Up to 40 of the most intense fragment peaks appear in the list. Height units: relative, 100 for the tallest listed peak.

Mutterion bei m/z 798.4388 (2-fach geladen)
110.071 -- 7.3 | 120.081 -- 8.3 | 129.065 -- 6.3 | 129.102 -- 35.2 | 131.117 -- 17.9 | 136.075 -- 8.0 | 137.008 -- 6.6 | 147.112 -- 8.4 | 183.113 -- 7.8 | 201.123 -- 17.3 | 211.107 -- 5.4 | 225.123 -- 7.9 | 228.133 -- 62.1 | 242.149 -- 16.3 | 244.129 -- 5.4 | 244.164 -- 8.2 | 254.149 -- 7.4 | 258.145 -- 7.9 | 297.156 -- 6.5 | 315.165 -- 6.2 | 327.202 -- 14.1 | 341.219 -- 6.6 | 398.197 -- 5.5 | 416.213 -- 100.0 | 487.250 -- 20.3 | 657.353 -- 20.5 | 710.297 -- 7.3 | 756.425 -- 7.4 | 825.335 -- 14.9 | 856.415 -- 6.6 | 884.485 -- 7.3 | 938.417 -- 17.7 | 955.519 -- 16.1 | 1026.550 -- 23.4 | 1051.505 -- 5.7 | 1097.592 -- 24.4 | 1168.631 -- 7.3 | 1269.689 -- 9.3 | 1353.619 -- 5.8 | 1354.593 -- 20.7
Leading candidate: LNVTAAAAQVGLAPGDK
Probability: 0.99
Explained intensity: 70%; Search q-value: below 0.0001; Precursor neutral mass: 1594.863 Da
Assignments:
y1 147.112
y4 416.213
y5 487.250
y7 657.353
y8 756.425
y9 884.485
y10 955.519
y11 1026.550
y12 1097.592
y13 1168.631
b2 228.133
b3 327.202
y1-H2O 129.102
y2-H2O 244.129
b2-NH3 211.107
int(VT-H2O) 183.113
int(VT) 201.123
int(GLA) 242.149
int(NVT-H2O) 297.156
int(NVT) 315.165
int(VGLA) 341.219

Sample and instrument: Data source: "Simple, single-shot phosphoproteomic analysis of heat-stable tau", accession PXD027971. The study's record names Macaca mulatta and Rattus norvegicus. Recorded for this sample: material: dorsolateral prefrontal cortex; time: 28.6 years of age; age group: aged; extract: heat-stable fraction, total lysate (unenriched). Enzyme: trypsin. Note that the instrument was Q Exactive.